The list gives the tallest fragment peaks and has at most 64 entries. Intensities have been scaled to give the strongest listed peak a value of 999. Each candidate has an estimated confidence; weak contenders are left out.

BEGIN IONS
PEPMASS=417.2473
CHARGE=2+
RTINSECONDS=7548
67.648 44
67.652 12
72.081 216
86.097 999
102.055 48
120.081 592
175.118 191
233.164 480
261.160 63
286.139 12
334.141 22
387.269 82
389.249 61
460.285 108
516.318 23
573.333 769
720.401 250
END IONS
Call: LFGEVLR (98%)
Molecular formula: C39H64N10O10 | Theoretical neutral mass: 832.4807 Da | Matched intensity: 94% | Cleavages seen: 5 of 6 | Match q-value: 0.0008 | Protein: aldehyde dehydrogenase (NAD(+)) (amaB, Q88CC3) | Position in protein: 71-77 | Organism: Pseudomonas putida | Measured neutral mass: 832.480 Da | Residues the ladder does not order: V5-L6
Marked peaks:
  86.097 imm(L/I)
  573.333 y5
  120.081 imm(F)
  233.164 a2
  720.401 y6
  72.081 imm(V)
  175.118 y1
  387.269 y3
  261.160 b2
  102.055 imm(E)
  516.318 y4
  334.141 internal-FGE
  286.139 internal-GEV

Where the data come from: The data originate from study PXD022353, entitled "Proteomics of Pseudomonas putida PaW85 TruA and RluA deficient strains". Species of origin: Pseudomonas putida KT2440. Recorded for this sample: strain: PaW85 (KT2440 isogenic); material: whole cells; genotype: wild type; medium: M9 glucose + casamino acids; time: mid-log phase. Cleaved with trypsin. Spectrometer: LTQ Orbitrap XL.